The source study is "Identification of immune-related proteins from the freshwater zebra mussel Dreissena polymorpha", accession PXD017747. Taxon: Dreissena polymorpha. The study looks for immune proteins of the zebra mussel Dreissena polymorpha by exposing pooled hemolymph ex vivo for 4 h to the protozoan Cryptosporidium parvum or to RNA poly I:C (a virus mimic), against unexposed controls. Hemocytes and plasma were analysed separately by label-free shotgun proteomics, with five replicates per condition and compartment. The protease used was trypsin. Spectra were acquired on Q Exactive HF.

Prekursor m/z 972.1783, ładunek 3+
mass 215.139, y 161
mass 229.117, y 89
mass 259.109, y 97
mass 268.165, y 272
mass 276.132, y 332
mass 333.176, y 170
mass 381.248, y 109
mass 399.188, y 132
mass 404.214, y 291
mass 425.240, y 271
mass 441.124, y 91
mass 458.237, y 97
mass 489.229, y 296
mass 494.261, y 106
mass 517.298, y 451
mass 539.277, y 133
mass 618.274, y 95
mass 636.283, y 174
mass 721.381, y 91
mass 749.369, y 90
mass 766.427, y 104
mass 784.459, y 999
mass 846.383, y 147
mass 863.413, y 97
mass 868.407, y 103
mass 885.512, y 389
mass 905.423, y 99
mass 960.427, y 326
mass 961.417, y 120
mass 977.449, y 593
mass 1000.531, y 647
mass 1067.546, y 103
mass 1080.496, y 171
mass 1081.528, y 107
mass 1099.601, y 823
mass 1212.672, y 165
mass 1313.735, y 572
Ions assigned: 215.14 IT internal | 229.12 LD internal | 259.11 b_2-NH3 | 268.17 PGI internal | 276.13 b_2 | 333.18 y_3 | 381.25 PGIL internal | 404.21 y_4 | 425.24 PVLD internal | 517.30 y_5 | 618.27 b_5-H2O | 636.28 b_5 | 749.37 b_6 | 784.46 y_8 | 846.38 b_7-NH3 | 863.41 b_7 | 885.51 y_9 | 960.43 b_8-NH3 | 977.45 b_8 | 1000.53 y_10 | 1099.60 y_11 | 1212.67 y_12 | 1313.74 y_13
Best candidate: FQC(+57.02)SLLNNPVLDSITIVDTPGILAGEK
Probability: 99%
PTMs: carbamidomethylation on C3
Theoretical neutral mass: 2913.5158 Da
Precursor mass error: -0.9 ppm
Intensity explained: 81%
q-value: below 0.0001
Protein: Achaete scute target 1 (DPMN_089034, A0A9D4KXE8)
Residues whose order the peaks leave open: F1-Q2, C3-L5, P9-I14, P20-I22, G25-K27